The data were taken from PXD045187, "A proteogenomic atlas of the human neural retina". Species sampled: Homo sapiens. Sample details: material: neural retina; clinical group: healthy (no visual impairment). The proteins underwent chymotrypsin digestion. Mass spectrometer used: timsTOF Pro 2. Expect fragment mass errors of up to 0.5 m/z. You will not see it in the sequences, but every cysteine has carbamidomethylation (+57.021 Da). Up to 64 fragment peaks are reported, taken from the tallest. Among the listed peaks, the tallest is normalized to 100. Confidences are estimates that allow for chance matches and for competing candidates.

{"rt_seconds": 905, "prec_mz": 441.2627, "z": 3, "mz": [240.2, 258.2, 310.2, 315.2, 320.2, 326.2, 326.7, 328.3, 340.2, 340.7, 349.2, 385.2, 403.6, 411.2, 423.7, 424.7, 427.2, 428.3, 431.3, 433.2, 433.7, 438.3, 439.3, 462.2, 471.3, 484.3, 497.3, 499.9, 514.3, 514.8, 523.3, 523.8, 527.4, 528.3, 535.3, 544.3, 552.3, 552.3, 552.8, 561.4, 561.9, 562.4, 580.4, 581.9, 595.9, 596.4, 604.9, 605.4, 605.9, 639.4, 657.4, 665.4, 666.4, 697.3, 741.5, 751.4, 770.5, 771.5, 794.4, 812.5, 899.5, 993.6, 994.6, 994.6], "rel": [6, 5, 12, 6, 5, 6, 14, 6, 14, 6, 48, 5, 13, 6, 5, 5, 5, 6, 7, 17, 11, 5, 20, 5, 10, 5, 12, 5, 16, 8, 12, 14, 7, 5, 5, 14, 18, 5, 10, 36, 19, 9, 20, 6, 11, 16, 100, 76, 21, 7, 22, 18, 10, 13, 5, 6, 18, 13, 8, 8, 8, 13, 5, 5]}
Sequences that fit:
1. ISKAKELIEKY [confident, 99%]
Precursor mass error: +0.7 ppm
Intensity explained: 39%
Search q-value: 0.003
Source protein: Acyl-CoA-binding domain-containing protein 7 (ACBD7, Q8N6N7)
Observed mass: 1320.766 Da
Peak assignments: 310.2 -> y2, 439.3 -> y3, 552.3 -> y4, 665.4 -> y5, 794.4 -> y6, 993.6 -> y8, 497.3 -> y8++, 561.4 -> y9++, 604.9 -> y10++, 403.6 -> y10+++, 657.4 -> b6, 770.5 -> b7, 535.3 -> y4-NH3, 595.9 -> y10-H2O++, 639.4 -> b6-H2O, 320.2 -> b6-H2O++, 666.4 -> y5 isotope, 994.6 -> y8 isotope